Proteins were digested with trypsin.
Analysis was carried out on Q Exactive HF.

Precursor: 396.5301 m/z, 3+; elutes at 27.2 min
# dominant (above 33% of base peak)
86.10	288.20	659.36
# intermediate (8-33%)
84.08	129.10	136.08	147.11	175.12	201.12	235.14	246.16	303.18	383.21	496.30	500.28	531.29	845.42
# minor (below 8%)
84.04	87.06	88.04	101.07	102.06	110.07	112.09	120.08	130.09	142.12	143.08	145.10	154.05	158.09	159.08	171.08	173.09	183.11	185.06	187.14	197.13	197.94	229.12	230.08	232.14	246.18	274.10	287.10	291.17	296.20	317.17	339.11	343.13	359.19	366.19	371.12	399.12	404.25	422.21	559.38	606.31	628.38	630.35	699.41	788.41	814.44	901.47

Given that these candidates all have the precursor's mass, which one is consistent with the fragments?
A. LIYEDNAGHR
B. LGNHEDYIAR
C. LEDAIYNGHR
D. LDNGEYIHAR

LDNGEYIHAR, labeled D. Matched fragment ions of the b and y series: 1 for A, 3 for B, 1 for C and 8 for D.

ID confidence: 0.99
Annotated peaks: 84.04 is immonium E-H2O; 86.10 is immonium L/I; 87.06 is immonium N; 88.04 is immonium D; 102.06 is immonium E; 110.07 is immonium H; 112.09 is immonium R-NH3; 136.08 is immonium Y; 158.09 is y1-NH3; 175.12 is y1; 201.12 is a2; 229.12 is b2; 230.08 is int DN; 246.16 is y2; 287.10 is int DNG; 366.19 is y3-NH3; 383.21 is y3; 496.30 is y4; 659.36 is y5; 788.41 is y6; 845.42 is y7